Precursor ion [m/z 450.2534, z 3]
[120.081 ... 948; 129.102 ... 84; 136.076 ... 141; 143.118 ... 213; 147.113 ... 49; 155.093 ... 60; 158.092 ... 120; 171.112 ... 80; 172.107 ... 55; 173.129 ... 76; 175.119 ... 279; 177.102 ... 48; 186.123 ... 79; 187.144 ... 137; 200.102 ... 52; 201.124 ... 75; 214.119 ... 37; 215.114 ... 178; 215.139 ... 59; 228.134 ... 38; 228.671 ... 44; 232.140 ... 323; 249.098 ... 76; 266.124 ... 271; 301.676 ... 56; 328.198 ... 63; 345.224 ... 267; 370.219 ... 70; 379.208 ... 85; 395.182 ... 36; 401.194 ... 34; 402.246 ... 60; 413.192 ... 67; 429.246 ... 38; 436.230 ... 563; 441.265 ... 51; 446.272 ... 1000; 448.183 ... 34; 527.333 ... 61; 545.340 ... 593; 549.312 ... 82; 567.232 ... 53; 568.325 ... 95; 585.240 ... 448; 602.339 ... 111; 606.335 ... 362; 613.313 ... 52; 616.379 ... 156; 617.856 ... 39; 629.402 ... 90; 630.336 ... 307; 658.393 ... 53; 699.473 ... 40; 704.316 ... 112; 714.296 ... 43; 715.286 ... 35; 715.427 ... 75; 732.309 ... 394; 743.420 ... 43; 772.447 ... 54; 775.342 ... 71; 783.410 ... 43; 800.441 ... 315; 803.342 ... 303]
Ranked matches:
1. NVRPYLGLGFGR - confident
PTMs: none | Molecular formula: C62H97N19O15 | Theoretical neutral mass: 1347.7412 Da | Precursor mass error: -2.1 ppm | Share of listed intensity explained: 48% | Cleavages seen: 10 of 11 | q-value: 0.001 | Neutral mass: 1347.738 Da
Peak annotations: immonium F at 120.081; y4 at 436.230; y6 at 606.335; y2 at 232.140; b7 at 800.441; b5 at 630.336; y1 at 175.119; int(LG-CO) at 143.118; y2-NH3 at 215.114; immonium Y at 136.076; y1-NH3 at 158.092; a5 at 602.339; y10^2+ at 568.325; y3 at 379.208; y5 at 549.312; int(LG) at 171.112; a2 at 186.123; a6 at 715.427; b3 at 370.219; a7 at 772.447; b5-NH3 at 613.313; b3-NH3^2+ at 177.102; b7-NH3 at 783.410; b6 at 743.420; y11^2+ at 617.856; int(GLG) at 228.134; b2 at 214.119

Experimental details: Digested with trypsin. The measurements used Q Exactive HF as the mass spectrometer and HCD for fragmentation.